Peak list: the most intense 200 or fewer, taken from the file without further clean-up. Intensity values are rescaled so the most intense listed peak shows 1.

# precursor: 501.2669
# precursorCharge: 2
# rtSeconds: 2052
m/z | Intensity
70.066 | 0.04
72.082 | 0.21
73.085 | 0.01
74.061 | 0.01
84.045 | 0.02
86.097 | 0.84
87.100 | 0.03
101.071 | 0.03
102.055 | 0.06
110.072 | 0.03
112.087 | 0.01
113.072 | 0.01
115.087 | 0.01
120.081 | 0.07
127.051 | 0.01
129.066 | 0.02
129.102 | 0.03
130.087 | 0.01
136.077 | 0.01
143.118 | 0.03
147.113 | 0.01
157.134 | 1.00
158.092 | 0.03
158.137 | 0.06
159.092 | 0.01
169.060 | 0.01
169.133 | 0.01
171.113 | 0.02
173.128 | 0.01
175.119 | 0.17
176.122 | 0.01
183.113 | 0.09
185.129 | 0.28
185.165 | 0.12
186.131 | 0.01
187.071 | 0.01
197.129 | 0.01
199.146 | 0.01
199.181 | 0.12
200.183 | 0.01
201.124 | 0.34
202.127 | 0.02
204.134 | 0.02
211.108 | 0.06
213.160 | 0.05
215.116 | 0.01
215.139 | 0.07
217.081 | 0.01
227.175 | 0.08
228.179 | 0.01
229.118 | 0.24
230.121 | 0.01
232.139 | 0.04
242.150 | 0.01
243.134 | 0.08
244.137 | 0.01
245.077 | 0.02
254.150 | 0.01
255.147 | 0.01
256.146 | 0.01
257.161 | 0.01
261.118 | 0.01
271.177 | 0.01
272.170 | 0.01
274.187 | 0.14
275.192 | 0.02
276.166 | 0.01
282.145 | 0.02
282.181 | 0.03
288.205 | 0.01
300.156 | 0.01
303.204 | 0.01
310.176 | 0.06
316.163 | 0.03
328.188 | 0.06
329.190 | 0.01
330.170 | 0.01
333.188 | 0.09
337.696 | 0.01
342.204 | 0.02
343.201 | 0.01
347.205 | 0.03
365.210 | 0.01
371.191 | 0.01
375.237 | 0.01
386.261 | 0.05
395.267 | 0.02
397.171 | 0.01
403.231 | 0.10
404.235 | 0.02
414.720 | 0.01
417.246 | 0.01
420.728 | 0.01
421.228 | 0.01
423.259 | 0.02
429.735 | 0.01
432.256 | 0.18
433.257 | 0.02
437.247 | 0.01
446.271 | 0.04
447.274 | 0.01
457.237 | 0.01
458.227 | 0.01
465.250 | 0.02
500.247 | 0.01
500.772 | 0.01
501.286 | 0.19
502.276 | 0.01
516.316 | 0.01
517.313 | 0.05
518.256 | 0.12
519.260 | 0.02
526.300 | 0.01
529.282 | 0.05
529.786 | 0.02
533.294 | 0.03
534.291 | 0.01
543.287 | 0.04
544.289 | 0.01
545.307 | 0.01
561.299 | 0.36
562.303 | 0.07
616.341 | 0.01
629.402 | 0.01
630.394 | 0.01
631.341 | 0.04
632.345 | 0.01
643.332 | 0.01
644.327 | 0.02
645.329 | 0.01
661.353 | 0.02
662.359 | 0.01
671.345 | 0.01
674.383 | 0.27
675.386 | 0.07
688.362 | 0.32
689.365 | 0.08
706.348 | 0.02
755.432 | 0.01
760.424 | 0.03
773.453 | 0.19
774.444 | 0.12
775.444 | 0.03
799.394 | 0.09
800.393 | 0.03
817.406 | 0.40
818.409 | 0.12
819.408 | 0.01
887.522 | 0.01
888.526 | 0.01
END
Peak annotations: y1 +R = 175.119; y2 +V = 274.187; y3 +E = 403.231; y4 +D = 518.256; y5 +L = 631.341; y6 +G = 688.362; y7 +E = 817.406; b2 +AI = 185.129; b4 +EG = 371.191; y1-17 = 158.092; y2-17 = 257.161; y4-18 = 500.247; y7-18 = 799.394; y8-17(2+) = 457.237; a2 = 157.134; internal-GL-28 = 143.118; internal-EG-18 = 169.060; internal-GL = 171.113; internal-EG = 187.071; internal-LD-28 = 201.124; internal-IE-28 = 215.139; internal-DE-28 = 217.081; internal-LD = 229.118; internal-IE = 243.134; internal-DE = 245.077; internal-IEG-18 = 282.145; internal-IEG = 300.156; Imm-V = 72.082; Imm-E-18 = 84.045; Imm-L/I = 86.097; Imm-E = 102.055; Imm-R-17 = 112.087; Imm-V+i = 73.085; Imm-L/I+i = 87.100; a2+i = 158.137; y1+i = 176.122; b2+i = 186.131; internal-LD-28+i = 202.127; internal-LD+i = 230.121; internal-IE+i = 244.137; y2+i = 275.192; y3+i = 404.235; y4+i = 519.260; y5+i = 632.345; y6+i = 689.365; y7-18+i = 800.393; y7+i = 818.409; y7+2i = 819.408
Peptide call: AIEGLDEVR
Chance of being right: 0.99
Lower-ranked matches: nothing close
Modified residues: none | Theoretical neutral mass: 1000.5189 Da | Share of listed intensity explained: 60% | From protein: Carboxylase (FRAAL0299, Q0RTX1) | Position in protein: 396-404 | Stretches of unproven order: A1-I2

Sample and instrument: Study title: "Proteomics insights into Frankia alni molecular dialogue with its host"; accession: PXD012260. The biological source of the sample is Frankia alni ACN14a. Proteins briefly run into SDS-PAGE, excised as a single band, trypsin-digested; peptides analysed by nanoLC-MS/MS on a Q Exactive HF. Proteolytic enzyme: trypsin.